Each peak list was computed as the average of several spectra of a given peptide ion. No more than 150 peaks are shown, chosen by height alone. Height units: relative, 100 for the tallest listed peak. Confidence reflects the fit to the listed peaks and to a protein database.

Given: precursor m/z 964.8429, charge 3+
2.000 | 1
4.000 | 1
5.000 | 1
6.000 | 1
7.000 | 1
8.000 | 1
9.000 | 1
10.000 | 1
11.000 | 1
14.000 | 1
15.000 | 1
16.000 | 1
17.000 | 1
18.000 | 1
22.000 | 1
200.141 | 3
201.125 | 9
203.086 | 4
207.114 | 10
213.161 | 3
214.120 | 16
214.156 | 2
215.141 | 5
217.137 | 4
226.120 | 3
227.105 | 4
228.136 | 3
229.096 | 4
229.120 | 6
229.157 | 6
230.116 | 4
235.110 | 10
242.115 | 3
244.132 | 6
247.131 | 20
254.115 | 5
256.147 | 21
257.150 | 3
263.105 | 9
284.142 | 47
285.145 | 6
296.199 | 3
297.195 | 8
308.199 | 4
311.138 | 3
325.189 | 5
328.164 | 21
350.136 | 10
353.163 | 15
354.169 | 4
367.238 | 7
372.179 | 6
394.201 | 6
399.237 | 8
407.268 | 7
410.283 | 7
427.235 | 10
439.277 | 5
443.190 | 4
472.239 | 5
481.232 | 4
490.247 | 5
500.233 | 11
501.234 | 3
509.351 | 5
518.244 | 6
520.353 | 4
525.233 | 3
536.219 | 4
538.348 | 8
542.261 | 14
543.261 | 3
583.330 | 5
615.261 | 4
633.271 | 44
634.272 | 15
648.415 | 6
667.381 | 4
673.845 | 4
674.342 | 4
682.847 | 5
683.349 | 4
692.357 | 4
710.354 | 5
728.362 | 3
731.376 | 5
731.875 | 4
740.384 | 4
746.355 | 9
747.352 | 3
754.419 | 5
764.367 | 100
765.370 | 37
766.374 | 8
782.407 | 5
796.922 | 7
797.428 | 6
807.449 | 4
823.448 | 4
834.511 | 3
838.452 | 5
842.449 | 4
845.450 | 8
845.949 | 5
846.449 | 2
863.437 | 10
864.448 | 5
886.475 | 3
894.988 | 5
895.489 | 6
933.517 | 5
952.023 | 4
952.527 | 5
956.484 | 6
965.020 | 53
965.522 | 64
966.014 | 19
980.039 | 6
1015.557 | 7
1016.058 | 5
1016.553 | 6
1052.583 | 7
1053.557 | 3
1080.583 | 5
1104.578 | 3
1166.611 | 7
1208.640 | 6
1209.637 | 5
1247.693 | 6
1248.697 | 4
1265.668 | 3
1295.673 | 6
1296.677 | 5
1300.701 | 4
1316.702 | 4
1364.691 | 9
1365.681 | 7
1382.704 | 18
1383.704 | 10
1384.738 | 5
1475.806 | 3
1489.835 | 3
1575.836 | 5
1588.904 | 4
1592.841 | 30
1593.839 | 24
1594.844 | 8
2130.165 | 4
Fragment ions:
247.13  y2
394.20  y3
481.23  y4
764.37  y6
863.44  y7
1104.58  y10
1300.70  y12
214.12  b2
328.16  b3
427.24  b4
542.26  b5
710.35  b7
838.45  b8
1208.64  b11
1295.67  b12
1382.70  b13
740.38  b14++
1592.84  b15
796.92  b15++
845.45  b16++
894.99  b17++
980.04  b19++
1015.56  b20++
229.12  y2-H2O
746.36  y6-H2O
311.14  b3-NH3
525.23  b5-NH3
933.52  b9-H2O
1364.69  b13-H2O
682.85  b13-H2O++
731.38  b14-H2O++
886.48  b17-NH3++
399.24  a4
200.14  int. AK
207.11  int. SF-CO
213.16  int. VL
228.14  int. GAV
229.10  int. NN
235.11  int. SF
256.15  int. PW-CO
263.11  int. FD
284.14  int. PW
297.20  int. PAK
308.20  int. PLP
325.19  int. GAVP
350.14  int. SFD
367.24  int. PVLG
407.27  int. PLPV
410.28  int. PAKL
443.19  int. NNVD
518.24  int. PWSF
520.35  int. PLPVL
536.22  int. WSFD
633.27  int. PWSFD
667.38  int. PAKLQE
257.15  int. PW-CO iso1
285.15  int. PW iso1
543.26  b5 iso1
634.27  int. PWSFD iso1
683.35  b13-H2O++ iso1
731.88  b14-H2O++ iso1
747.35  y6-H2O iso1
765.37  y6 iso1
766.37  y6 iso2
797.43  b15++ iso1
845.95  b16++ iso1
846.45  b16++ iso2
864.45  y7 iso1
895.49  b17++ iso1
1016.06  b20++ iso1
1016.55  b20++ iso2
1209.64  b11 iso1
1296.68  b12 iso1
1365.68  b13-H2O iso1
1383.70  b13 iso1
1593.84  b15 iso1
1594.84  b15 iso2
Suggested sequence: VNNVDPAKLQESSPLPVLGAVPWSFDL
Est. probability: 99%
Competing matches: none found
Formula: C133H206N32O40 | Monoisotopic mass: 2891.5069 Da | Explained intensity: 66% | Cleavages seen: 19 of 26 | Protein match: Phosphate acetyltransferase (pta, P0A9M8) | Protein positions: 201-227

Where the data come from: In terms of species, the sample is from Escherichia coli. Acquired with HCD fragmentation.